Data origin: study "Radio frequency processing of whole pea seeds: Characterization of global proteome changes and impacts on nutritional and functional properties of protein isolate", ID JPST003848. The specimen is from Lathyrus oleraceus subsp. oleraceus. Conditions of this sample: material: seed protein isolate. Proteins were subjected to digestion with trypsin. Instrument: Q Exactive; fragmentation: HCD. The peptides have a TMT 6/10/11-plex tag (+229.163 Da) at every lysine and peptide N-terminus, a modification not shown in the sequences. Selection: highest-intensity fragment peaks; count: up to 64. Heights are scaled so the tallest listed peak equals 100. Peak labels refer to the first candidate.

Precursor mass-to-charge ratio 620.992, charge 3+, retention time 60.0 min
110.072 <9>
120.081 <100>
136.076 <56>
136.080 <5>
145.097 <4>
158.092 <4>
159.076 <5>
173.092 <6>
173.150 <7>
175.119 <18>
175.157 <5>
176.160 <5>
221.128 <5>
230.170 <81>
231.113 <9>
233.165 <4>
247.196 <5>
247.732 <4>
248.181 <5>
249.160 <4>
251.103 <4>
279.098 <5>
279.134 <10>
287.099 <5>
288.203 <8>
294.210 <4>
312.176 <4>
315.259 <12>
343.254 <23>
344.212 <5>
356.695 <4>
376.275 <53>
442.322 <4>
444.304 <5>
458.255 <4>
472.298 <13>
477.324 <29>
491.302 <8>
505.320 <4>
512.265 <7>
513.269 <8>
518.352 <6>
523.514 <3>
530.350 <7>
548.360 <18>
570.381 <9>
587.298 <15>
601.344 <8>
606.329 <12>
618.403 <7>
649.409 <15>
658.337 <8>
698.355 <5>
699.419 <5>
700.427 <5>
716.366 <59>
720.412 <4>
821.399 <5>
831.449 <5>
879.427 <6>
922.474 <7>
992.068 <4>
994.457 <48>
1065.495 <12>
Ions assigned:
y1: 376.275
y2: 477.324
y3: 548.360
y4: 649.409
b1: 343.254
b2: 472.298
b3: 601.344
b4: 716.366
b5: 879.427
b6: 994.457
b7: 1065.495
y3-H2O: 530.350
b4-H2O: 698.355
a1: 315.259
a2: 444.304
int TA-CO: 145.097
int TA: 173.092
int DY-CO: 251.103
int DY: 279.098
Imm-F: 120.081
Imm-Y: 136.076
whole tag: 230.170
Possible sequences:
1. LEEDYDAFTATK, near certain
PTMs: only the fixed ones; Elemental formula: C78[13C]8H131N15[15N]2O28; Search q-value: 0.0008; Protein's organism: Pisum sativum; Observed mass: 1859.954 Da; Order not shown by the fragments: none